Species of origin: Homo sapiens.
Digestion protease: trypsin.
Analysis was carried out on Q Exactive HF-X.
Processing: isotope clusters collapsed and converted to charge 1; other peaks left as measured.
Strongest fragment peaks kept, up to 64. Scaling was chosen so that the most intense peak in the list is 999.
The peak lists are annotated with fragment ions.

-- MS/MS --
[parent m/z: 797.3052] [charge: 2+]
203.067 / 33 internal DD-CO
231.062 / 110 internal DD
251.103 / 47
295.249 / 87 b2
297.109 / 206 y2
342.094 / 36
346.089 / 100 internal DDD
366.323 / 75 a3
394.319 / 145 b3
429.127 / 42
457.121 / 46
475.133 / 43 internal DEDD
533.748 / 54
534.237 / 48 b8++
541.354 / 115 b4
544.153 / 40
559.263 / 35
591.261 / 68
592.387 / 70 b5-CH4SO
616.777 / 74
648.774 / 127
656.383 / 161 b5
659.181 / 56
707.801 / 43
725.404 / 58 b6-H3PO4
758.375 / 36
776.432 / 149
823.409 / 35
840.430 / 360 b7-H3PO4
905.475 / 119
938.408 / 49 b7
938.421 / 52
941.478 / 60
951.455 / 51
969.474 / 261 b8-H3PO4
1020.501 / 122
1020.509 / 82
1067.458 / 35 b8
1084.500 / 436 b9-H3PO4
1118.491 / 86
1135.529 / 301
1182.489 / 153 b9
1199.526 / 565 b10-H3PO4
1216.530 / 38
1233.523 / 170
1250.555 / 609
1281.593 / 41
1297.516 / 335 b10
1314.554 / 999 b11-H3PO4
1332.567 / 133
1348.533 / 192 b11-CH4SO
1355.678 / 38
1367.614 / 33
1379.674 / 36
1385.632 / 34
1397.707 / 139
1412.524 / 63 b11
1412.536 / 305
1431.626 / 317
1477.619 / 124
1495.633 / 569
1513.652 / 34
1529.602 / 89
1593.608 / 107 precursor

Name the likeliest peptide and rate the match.
R[+6.0201]K[+4.0251]VM[+15.9949]DS[+79.9663]DEDDDY
ID confidence: 0.99
Alternative assignments: none

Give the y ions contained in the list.
y2.

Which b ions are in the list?
b2, b3, b4, b5, b7, b8, b9, b10 and b11.